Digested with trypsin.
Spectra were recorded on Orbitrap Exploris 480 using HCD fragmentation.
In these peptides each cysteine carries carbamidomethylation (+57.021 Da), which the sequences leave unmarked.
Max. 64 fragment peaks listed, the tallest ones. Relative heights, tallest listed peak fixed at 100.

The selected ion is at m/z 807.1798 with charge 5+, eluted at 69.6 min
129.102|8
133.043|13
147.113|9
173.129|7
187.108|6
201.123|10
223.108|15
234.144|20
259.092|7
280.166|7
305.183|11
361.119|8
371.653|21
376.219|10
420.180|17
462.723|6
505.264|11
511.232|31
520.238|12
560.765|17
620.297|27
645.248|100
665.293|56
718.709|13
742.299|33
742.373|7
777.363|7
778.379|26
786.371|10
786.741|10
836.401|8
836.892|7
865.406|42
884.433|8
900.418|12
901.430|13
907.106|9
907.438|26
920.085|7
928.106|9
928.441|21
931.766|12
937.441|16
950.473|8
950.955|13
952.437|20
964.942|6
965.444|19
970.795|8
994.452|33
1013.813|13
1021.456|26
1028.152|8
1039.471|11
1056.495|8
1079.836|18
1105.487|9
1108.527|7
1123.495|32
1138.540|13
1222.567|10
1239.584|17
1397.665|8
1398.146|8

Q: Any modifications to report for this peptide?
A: No modifications to list.

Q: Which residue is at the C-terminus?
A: Lysine, written K.

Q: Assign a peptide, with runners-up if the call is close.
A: REEDDPPLSVTPDVSNKPRNSTAGSCVEESLCEAASK, 0.99

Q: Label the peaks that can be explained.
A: 129.102 -> y1-H2O, 133.043 -> imm(C(cam)), 147.113 -> y1, 173.129 -> int. LS-CO, 187.108 -> int. SV, 201.123 -> int. LS, 234.144 -> y2, 259.092 -> int. EE, 305.183 -> y3, 361.119 -> int. CEA, 371.653 -> b6²⁺, 376.219 -> y4, 420.180 -> b7²⁺, 505.264 -> y5, 511.232 -> b9-H2O²⁺, 520.238 -> b9²⁺, 560.765 -> b10-H2O²⁺, 620.297 -> b11²⁺, 645.248 -> b5, 665.293 -> y6, 742.299 -> b6, 778.379 -> y7, 865.406 -> y8, 931.766 -> y26³⁺, 937.441 -> b26³⁺, 952.437 -> b8, 965.444 -> y27³⁺, 994.452 -> y9, 1021.456 -> b9-H2O, 1039.471 -> b9, 1056.495 -> b29³⁺, 1105.487 -> y10-H2O, 1123.495 -> y10, 1138.540 -> b10, 1222.567 -> y11, 1239.584 -> b11

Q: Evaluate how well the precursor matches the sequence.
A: Calc. m/z 807.1770, error +3.5 ppm.

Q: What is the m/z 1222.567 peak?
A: m/z 1222.567 is due to y11, that is, the last 11 residues (VEESLCEAASK), charge 1+.